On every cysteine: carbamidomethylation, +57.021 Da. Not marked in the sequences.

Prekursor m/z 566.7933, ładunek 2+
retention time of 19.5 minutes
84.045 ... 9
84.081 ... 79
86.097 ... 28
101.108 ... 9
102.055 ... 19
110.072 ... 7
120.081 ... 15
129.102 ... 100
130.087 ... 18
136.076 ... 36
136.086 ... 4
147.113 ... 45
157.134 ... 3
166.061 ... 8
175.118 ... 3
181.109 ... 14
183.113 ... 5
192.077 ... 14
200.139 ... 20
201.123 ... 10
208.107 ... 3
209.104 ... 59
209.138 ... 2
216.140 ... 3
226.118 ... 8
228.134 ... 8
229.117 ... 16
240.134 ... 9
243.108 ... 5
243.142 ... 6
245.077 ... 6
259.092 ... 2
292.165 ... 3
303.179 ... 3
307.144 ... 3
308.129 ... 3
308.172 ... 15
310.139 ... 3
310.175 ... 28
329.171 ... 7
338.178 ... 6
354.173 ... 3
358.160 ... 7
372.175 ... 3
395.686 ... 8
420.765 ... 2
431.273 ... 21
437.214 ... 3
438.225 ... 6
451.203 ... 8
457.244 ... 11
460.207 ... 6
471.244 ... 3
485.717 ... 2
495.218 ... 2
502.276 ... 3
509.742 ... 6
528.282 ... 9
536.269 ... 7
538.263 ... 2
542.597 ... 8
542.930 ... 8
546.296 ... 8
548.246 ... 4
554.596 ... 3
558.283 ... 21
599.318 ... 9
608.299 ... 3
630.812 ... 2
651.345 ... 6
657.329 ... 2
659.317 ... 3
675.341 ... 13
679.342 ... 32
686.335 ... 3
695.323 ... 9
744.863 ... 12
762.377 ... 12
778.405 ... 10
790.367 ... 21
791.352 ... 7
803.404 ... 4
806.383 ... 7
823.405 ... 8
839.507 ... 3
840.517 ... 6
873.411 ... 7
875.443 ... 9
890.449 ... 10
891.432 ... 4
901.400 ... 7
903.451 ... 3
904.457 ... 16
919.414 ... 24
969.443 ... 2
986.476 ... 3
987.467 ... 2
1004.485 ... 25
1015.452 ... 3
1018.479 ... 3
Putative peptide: KNQYAAFYK
Match confidence: high, 99%
Mods: none
Calculated mass: 1131.5713 Da
Intensity explained: 45%
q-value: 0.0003
Fragment matches:
* 84.045 = imm Q-NH3
* 84.081 = imm K-NH3
* 101.108 = a1
* 120.081 = imm F
* 129.102 = y1-H2O
* 130.087 = y1-NH3
* 136.076 = imm Y
* 147.113 = y1
* 226.118 = b2-NH3
* 243.142 = b2
* 292.165 = y2-H2O
* 310.175 = y2
* 354.173 = b3-NH3
* 437.214 = y7-NH3^2+
* 457.244 = y3
* 528.282 = y4
* 558.283 = precursor-NH3^2+
* 599.318 = y5
* 659.317 = b6-NH3
* 762.377 = y6
* 806.383 = b7-NH3
* 823.405 = b7
* 873.411 = y7-NH3
* 890.449 = y7
* 969.443 = b8-NH3
* 986.476 = b8
* 987.467 = y8-NH3
* 1004.485 = y8
Likely interfering peptide: AHVEELVEDEDQRK [z=3] - b2 209.104, b3 308.172, y3 431.273, y4 546.296, y5 675.341, b6 679.342, b7 778.405, y6 790.367, y7 919.414, y8 1018.479

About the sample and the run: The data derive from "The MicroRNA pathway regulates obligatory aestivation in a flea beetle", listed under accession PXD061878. The specimen is from Psylliodes chrysocephalus. Conditions of this sample: material: whole body, adult females (pool of 4). Enzymatic digestion was performed using trypsin. Instrument: Q Exactive, HCD.